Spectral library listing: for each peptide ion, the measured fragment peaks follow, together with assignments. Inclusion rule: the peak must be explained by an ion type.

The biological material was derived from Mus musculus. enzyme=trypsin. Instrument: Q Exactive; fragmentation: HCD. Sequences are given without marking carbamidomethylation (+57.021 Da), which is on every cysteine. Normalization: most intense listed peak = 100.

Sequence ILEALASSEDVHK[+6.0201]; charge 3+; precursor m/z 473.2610
102.055 14 immonium E
110.071 33 immonium H
153.133 15 y1
157.133 30 int(AL-CO)
173.092 21 int(EA-CO)
183.076 14 int(EA-H2O)
185.128 24 int(AL)
199.180 100 a2
201.086 46 int(EA)
215.138 34 int(LE-CO)
227.175 36 b2
243.133 48 int(LE)
256.166 6 int(ALA)
272.182 23 y2-H2O
290.191 44 y2
296.158 27 int(LEA-H2O)
314.170 51 int(LEA)
360.684 6 y6++
385.207 10 int(EALA)
389.261 20 y3
404.199 6 y7++
427.253 16 b4
439.716 11 y8++
496.258 7 y9++
504.290 6 y4
531.777 5 y10++
633.325 7 y5
720.358 35 y6
789.380 6 y7-H2O
807.390 62 y7
878.427 64 y8
991.504 15 y9
1062.539 6 y10
Chance of being right: 0.99